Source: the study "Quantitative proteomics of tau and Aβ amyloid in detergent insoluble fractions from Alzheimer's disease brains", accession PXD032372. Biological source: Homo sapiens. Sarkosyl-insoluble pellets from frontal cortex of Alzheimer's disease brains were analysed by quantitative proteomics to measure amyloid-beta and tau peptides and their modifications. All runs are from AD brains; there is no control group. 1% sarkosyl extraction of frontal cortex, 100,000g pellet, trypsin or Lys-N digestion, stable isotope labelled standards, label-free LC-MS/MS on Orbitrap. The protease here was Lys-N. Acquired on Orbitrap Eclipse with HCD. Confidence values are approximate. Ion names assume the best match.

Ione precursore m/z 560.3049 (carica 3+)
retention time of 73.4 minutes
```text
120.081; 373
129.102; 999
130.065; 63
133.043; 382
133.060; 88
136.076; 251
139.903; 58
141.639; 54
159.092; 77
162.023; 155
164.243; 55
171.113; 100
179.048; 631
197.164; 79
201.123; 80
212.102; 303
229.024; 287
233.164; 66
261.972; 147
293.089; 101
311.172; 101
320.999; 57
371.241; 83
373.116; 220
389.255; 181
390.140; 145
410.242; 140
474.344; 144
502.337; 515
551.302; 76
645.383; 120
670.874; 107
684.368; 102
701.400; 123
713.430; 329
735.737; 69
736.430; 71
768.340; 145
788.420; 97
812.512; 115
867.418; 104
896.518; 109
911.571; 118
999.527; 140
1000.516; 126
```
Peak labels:
imm F: 120.081
imm C(cam): 133.043
imm Y: 136.076
y1: 179.048
PN internal: 212.102
y2: 293.089
PNV internal: 311.172
b3-H2O: 371.241
y3-NH3: 373.116
b3: 389.255
y3: 390.140
PNVV internal: 410.242
a4: 474.344
b4: 502.337
b11(2+): 645.383
PNVVKY internal: 701.400
b6: 713.430
y6: 768.340
b7: 812.512
y7: 867.418
b8: 911.571
Ranking:
1. KFIIPNVVKYSPNC[Carbamidomethyl], probability 0.99
Chemical formula: C78H123N19O20S
Precursor error: +1.0 ppm
Intensity explained: 59%
Bonds covered: 8 of 13
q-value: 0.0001
From protein: L-lactate dehydrogenase A chain (LDHA, P00338)
Position in protein: 118-131
Protein's organism: Homo sapiens
Order not shown by the fragments: K1-I3, P5-N6, K9-S11